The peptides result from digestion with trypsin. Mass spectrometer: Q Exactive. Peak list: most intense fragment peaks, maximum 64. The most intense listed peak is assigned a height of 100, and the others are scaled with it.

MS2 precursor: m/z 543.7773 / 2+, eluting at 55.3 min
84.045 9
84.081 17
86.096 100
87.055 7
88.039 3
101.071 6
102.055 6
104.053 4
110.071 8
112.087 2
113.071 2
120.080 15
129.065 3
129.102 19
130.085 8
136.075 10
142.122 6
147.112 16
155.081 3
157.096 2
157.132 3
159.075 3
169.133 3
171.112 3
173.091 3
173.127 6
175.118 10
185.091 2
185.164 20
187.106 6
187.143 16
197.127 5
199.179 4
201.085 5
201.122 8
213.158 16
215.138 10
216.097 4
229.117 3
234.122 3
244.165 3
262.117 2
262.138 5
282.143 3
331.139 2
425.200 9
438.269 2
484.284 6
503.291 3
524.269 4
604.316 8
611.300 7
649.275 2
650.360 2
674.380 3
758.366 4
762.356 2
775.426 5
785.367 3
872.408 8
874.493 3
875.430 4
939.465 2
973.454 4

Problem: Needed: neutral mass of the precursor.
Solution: 1085.540 Da, i.e. (m/z − 1.00728) × 2.

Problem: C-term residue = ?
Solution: K, that is, lysine.

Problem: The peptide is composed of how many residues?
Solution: It contains 9 residues.

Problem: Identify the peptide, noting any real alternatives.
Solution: {"ITNFSVYDK": "99%"}

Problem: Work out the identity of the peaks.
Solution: [(84.081, "imm. K-17"), (86.096, "imm. L/I"), (87.055, "imm. N"), (88.039, "imm. D"), (120.080, "imm. F"), (129.102, "y1-18"), (130.085, "y1-17"), (136.075, "imm. Y"), (147.112, "y1"), (187.106, "int(SV)"), (187.143, "a2"), (197.127, "b2-18"), (215.138, "b2"), (216.097, "int(TN)"), (234.122, "int(NF-28)"), (262.117, "int(NF)"), (262.138, "y2"), (425.200, "y3"), (524.269, "y4"), (611.300, "y5"), (758.366, "y6"), (872.408, "y7"), (973.454, "y8")]

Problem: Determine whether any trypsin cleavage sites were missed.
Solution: None.

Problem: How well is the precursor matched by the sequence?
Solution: The error is +0.7 ppm relative to the theoretical m/z of 543.7769.

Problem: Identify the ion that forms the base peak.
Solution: That's imm. L/I at m/z 86.096, in other words the immonium ion of leucine or isoleucine.

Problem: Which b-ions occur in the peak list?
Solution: b2.